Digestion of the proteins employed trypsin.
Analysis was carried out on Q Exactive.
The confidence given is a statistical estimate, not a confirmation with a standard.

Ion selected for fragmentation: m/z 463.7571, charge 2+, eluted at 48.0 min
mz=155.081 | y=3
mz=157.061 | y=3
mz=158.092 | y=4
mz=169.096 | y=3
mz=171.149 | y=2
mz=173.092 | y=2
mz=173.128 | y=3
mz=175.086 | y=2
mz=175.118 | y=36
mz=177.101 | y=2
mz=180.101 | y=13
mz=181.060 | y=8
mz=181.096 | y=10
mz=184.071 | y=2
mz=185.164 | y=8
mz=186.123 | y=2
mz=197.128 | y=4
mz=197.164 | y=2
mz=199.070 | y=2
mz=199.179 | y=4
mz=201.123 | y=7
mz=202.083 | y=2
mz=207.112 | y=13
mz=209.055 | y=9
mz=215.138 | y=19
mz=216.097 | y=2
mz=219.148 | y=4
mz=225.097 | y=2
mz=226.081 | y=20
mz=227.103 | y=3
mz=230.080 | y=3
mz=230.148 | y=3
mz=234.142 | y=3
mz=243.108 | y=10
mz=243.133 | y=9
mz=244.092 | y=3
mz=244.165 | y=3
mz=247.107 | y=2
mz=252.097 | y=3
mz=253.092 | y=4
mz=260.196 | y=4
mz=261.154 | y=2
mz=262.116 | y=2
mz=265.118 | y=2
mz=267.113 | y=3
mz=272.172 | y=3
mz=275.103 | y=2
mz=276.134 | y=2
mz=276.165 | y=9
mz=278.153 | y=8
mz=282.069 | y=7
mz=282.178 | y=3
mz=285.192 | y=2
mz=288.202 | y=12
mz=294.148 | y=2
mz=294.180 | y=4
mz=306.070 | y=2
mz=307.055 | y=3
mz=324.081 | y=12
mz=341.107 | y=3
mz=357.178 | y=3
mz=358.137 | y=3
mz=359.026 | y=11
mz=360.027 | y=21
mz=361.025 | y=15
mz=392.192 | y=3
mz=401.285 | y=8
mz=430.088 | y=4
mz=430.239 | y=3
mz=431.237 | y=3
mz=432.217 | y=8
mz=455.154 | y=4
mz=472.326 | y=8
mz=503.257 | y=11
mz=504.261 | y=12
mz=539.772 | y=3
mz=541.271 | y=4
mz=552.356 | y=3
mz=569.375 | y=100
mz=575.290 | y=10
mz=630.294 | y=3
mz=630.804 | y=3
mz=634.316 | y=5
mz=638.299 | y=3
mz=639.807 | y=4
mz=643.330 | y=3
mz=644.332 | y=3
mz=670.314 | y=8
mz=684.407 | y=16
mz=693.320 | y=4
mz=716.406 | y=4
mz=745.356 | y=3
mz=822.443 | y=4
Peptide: NQDPALLR
How sure: near certain, 98%
Modifications: none | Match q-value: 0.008 | Observed mass: 925.500 Da | Stretches of unproven order: N1-Q2
Marked peaks: y1 175.118, y2 288.202, y3 401.285, y4 472.326, y5 569.375, y5^2+ 285.192, y6 684.407, b2 243.108, b3 358.137, y1-NH3 158.092, y5-NH3 552.356, b2-H2O 225.097, b2-NH3 226.081, b3-NH3 341.107, PAL internal 282.178